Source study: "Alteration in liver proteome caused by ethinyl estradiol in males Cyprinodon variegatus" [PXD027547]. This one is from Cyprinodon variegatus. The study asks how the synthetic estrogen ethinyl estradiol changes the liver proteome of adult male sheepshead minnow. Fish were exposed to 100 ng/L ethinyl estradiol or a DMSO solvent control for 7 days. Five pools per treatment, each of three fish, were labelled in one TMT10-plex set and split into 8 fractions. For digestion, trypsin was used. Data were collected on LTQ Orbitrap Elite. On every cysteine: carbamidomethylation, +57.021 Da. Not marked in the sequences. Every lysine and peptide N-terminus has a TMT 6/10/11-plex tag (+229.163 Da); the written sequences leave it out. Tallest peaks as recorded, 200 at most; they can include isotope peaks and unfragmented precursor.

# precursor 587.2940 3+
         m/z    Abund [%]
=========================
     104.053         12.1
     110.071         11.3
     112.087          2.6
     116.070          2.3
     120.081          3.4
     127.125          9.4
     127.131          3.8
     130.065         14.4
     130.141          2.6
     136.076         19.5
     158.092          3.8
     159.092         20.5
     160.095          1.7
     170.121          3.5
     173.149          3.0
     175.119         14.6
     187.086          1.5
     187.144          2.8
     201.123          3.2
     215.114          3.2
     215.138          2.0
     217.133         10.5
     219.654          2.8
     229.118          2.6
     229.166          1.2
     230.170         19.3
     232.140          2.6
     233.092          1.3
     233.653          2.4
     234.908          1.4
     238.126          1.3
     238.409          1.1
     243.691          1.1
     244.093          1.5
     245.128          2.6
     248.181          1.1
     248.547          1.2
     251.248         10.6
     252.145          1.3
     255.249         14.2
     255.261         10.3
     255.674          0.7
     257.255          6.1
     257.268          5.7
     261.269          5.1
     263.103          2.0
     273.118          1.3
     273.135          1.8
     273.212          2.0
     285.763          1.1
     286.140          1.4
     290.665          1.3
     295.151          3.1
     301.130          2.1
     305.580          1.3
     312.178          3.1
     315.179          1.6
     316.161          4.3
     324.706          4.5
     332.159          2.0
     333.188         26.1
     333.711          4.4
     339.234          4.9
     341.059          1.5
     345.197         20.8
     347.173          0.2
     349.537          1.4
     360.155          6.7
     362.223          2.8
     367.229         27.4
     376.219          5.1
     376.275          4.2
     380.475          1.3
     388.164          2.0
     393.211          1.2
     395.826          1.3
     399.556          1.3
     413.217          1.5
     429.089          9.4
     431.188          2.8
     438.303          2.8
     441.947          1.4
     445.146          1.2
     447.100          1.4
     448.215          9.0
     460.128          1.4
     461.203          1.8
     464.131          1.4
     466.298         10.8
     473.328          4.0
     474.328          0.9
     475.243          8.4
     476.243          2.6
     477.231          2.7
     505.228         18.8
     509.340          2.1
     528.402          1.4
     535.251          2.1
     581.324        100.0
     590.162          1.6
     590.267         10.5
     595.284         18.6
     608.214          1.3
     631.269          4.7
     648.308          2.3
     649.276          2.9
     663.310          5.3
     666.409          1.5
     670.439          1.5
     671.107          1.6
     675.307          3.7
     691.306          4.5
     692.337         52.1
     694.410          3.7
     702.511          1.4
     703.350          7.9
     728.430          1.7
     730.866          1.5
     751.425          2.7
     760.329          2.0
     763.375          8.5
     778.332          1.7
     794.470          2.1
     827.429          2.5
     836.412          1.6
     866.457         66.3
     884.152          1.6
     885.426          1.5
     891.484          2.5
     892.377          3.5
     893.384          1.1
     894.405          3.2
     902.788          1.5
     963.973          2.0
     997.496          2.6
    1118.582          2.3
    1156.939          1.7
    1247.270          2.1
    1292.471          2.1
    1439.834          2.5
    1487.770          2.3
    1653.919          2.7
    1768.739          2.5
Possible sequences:
  HVDIGDMAPFDTGR, confident, 99%
Chemical formula: C73[13C]4H119N20[15N]O24S
Monoisotopic mass: 1758.8562 Da
Error: +2.2 ppm
Matched intensity: 59%
Taxon: Cyprinodon variegatus
Neutral mass: 1758.860 Da
Residues the ladder does not order: none
Fragment assignments: Imm-M = 104.053 | Imm-H = 110.071 | Imm-R-NH3 = 112.087 | Imm-F = 120.081 | tag reporter = 127.125 | tag reporter = 127.131 | tag reporter = 130.141 | y1-NH3 = 158.092 | y1 = 175.119 | int. DI-CO = 201.123 | y2-NH3 = 215.114 | int. PF-CO = 217.133 | int. DI = 229.118 | tag ion = 230.170 | y2 = 232.140 | b2++ = 233.653 | int. PF = 245.128 | int. FD = 263.103 | int. DIG = 286.140 | y3-H2O = 315.179 | y3-NH3 = 316.161 | y3 = 333.188 | a1 = 339.234 | int. PFD = 360.155 | b1 = 367.229 | b5++ = 376.219 | y4-NH3 = 431.188 | a2 = 438.303 | y4 = 448.215 | int. PFDT = 461.203 | b2 = 466.298 | y9++ = 505.228 | b3 = 581.324 | y5 = 595.284 | a4 = 666.409 | y6-NH3 = 675.307 | y6 = 692.337 | b4 = 694.410 | b5 = 751.425 | y7 = 763.375 | b6 = 866.457 | b7 = 997.496